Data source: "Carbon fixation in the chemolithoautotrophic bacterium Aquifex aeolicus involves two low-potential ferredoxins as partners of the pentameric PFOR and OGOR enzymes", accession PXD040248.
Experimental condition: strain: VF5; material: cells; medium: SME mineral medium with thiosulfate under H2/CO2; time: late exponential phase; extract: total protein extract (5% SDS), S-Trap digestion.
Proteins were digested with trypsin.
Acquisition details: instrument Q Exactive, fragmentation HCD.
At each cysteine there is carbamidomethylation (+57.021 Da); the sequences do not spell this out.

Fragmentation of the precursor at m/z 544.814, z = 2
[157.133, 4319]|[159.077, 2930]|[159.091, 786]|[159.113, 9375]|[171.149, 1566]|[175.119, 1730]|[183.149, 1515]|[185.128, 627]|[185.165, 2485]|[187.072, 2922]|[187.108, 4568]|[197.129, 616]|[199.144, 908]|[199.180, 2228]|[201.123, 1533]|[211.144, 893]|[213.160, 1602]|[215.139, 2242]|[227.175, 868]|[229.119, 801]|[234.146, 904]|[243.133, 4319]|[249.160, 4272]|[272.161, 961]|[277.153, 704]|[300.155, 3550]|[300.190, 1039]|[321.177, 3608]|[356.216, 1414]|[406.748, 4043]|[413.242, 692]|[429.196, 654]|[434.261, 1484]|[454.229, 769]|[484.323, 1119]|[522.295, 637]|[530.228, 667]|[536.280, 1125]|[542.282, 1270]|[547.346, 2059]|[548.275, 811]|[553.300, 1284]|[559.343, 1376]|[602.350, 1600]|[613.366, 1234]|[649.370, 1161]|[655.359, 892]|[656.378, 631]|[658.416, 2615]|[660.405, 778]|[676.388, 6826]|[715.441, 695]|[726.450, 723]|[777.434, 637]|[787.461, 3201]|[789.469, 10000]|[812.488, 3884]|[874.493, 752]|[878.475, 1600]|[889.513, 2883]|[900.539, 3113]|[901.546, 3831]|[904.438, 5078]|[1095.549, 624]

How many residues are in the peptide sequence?
A total of 10 residues.

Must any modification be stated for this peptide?
None to report.

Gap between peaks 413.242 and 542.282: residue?
The gap amounts to 129.040; the matching residue is glutamate (E) at residue mass 129.043.

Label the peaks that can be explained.
159.08  a2
187.07  b2
234.15  y2
272.16  a3
300.16  b3
321.18  y3
356.22  int IIE
413.24  b4
434.26  y4
542.28  b5
547.35  y5
655.36  b6
676.39  y6
789.47  y7

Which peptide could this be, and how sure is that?
DAIIEIISSK (very high)

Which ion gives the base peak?
The ion at m/z 789.469 is y7, corresponding to the last 7 residues (IEIISSK), charge 1+.

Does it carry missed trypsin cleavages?
Zero.

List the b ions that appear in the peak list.
b2, b3, b4, b5 and b6.

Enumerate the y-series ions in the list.
y2, y3, y4, y5, y6 and y7.